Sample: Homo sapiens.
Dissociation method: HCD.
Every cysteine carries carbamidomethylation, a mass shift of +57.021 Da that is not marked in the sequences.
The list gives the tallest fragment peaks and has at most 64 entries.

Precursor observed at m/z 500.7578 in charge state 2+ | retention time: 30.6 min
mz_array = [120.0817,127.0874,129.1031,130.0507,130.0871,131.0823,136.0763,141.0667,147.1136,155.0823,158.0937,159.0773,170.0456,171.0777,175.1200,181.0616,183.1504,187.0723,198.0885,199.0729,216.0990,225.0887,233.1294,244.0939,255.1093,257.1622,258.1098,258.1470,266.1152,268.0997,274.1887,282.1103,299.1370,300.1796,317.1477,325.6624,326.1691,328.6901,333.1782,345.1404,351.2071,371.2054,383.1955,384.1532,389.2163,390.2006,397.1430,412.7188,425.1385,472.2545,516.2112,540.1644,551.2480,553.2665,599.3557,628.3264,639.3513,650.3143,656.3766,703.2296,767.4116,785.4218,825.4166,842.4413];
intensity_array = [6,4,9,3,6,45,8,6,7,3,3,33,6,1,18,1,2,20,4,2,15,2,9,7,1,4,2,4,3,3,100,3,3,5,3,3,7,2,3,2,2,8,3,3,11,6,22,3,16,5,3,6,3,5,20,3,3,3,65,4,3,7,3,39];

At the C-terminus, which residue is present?
R, arginine.

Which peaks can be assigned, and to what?
y1 (175.1200), y2 (274.1887), y3 (389.2163), y5 (599.3557), y5++ (300.1796), y6 (656.3766), y6++ (328.6901), y7 (785.4218), y8 (842.4413), b2 (159.0773), b3 (216.0990), b4 (345.1404), y1-NH3 (158.0937), y2-NH3 (257.1622), y3-H2O (371.2054), y6-NH3 (639.3513), y7-H2O (767.4116), y8-NH3 (825.4166), y8-H2O++ (412.7188), b2-H2O (141.0667), b3-H2O (198.0885), b5-H2O (384.1532), a2 (131.0823), a4 (317.1477), GP-CO internal (127.0874), GP internal (155.0823), GE internal (187.0723), GEG internal (244.0939), AGE internal (258.1098), GPLD internal (383.1955)

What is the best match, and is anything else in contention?
SAGEGPLDVR
Confidence in the match: high
Not ruled out: nothing close

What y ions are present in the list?
y1, y2, y3, y5, y6, y7 and y8.

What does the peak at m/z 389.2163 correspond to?
Peak m/z 389.2163 -> y3: the last 3 residues (DVR), charge 1+.

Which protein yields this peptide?
Leucine-rich repeat flightless-interacting protein 2 (LRRFIP2, Q9Y608), residues 560 to 569.

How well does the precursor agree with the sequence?
The error is +2.5 ppm relative to the theoretical m/z of 500.7565.